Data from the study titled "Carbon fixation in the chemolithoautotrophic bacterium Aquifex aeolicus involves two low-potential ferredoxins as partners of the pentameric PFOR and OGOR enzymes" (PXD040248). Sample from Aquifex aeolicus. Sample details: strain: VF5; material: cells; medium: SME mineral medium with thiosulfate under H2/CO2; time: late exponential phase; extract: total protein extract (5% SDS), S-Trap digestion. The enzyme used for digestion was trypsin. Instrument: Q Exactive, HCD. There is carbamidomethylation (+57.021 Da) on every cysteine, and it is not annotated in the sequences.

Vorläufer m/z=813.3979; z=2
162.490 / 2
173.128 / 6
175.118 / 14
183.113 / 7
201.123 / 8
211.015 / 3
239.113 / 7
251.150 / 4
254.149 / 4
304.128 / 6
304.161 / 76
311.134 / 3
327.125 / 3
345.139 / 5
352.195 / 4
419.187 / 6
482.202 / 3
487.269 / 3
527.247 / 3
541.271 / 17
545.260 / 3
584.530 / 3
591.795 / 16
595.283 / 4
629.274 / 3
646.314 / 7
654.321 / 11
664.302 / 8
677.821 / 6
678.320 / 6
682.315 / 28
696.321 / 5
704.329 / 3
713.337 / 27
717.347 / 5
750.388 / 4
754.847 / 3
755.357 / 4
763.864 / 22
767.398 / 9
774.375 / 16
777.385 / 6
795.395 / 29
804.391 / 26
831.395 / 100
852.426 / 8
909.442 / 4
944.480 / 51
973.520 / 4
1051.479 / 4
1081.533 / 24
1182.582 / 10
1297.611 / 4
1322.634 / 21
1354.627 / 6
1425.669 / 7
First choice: VTAGDTHLGGANIDER
Certainty: 99%
PTMs: none | Chemical formula: C66H108N22O26 | Monoisotopic mass: 1624.7805 Da | Precursor mass error: +0.5 ppm | Intensity explained: 92% | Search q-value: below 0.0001 | From protein: Chaperone protein DnaK (dnaK, O67118) | Protein positions: 219-234 | Taxon: Aquifex aeolicus | Precursor neutral mass: 1624.781 Da
Fragment annotation: {"y8": 831.395, "y2": 304.161, "y9": 944.480, "b8": 795.395, "b7": 682.315, "y14 2+": 713.337, "parent-H2O 2+": 804.391, "y10": 1081.533, "y15 2+": 763.864, "b14": 1322.634, "y10 2+": 541.271, "y7": 774.375, "y11 2+": 591.795, "y1": 175.118, "a7": 654.321, "y11": 1182.582, "a8": 767.398, "b7-H2O": 664.302, "b2": 201.123, "b9": 852.426, "b2-H2O": 183.113, "y5": 646.314, "internal TH": 239.113, "y14": 1425.669, "y3": 419.187, "y13": 1354.627, "y13 2+ isotope": 678.320, "a2": 173.128, "b8-H2O": 777.385, "y13 2+": 677.821, "y6": 717.347, "internal TAGD": 345.139, "y12": 1297.611, "b10": 909.442, "b3-H2O": 254.149, "internal THL": 352.195, "y15-NH3 2+": 755.357, "internal HL": 251.150, "b6-H2O": 527.247, "y14-H2O 2+": 704.329, "b6": 545.260}